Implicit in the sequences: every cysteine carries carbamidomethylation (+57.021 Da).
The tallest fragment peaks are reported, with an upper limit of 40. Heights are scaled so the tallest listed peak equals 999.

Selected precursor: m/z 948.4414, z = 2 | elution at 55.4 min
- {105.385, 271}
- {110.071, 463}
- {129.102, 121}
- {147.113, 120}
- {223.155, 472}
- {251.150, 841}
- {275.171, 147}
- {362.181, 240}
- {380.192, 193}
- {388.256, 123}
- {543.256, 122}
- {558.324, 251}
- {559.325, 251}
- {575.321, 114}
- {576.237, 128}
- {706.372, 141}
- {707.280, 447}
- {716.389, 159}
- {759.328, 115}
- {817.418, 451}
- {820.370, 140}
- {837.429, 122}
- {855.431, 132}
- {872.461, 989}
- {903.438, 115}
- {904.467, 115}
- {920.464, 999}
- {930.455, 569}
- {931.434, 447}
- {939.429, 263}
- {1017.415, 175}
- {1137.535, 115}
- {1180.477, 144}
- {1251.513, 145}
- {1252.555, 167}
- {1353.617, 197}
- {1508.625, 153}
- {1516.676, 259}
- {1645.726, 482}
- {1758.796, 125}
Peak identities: y1 (147.11), y2 (275.17), y3 (388.26), y6 (716.39), y9 (1137.54), y10 (1252.56), y11 (1353.62), y12 (1516.68), y13 (1645.73), y14 (1758.80), b2 (251.15), b3 (380.19), b4 (543.26), b6 (759.33), b8 (1017.42), b9 (1180.48), b10 (1251.51), b12 (1508.63), y1-H2O (129.10), b3-H2O (362.18), a2 (223.16), prec-H2O(2+) (939.43), immonium H (110.07)
First choice: HLEYTDEEYAQELQK
Est. probability: 90%
PTMs: none | Molecular formula: C83H122N20O31 | Monoisotopic mass: 1894.8585 Da | Bond coverage: 12 of 14 | Protein match: 4-hydroxy-3-methylbut-2-en-1-yl diphosphate synthase (flavodoxin) (ispG, A0A6N2WAY4) | Protein positions: 124-138 | Species: Bacteroides intestinalis | Residues whose order the peaks leave open: Q11-E12

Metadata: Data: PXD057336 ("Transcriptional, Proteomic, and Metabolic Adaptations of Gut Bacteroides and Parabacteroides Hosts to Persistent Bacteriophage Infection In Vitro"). Digestion of the proteins employed trypsin. Instrument: Orbitrap Exploris 480; fragmentation: HCD.